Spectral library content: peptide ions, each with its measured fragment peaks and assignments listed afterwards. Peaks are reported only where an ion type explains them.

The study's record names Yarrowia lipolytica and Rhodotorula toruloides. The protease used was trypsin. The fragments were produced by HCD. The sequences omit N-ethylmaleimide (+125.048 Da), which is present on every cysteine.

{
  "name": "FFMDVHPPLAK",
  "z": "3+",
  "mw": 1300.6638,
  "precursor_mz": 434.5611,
  "mz": [110.071,120.080,129.102,130.086,147.112,218.150,237.134,247.074,251.121,263.173,267.149,279.116,295.144,308.196,331.703,352.161,379.234,381.237,394.143,428.287,438.750,483.202,504.270,525.339,577.804,662.397,761.464,876.491,1007.531],
  "abundance": [0.13,1.00,0.06,0.06,0.08,0.04,0.06,0.06,0.07,0.03,0.30,0.02,0.06,0.02,0.06,0.02,0.06,0.06,0.07,0.07,0.06,0.08,0.25,0.52,0.14,0.08,0.03,0.10,0.02],
  "ion": ["imm H","imm F","y1-H2O","y1-NH3","y1","y2","int. VH","int. MD","int. FM-CO","y5^2","a2","int. FM","b2","int. PPL","y6^2","int. DVH","int. PPLA","y7^2","int. FMD","y4","y8^2","int. MDVH","y9^2","y5","y10^2","y6","y7","y8","y9"]
}
Certainty: 99%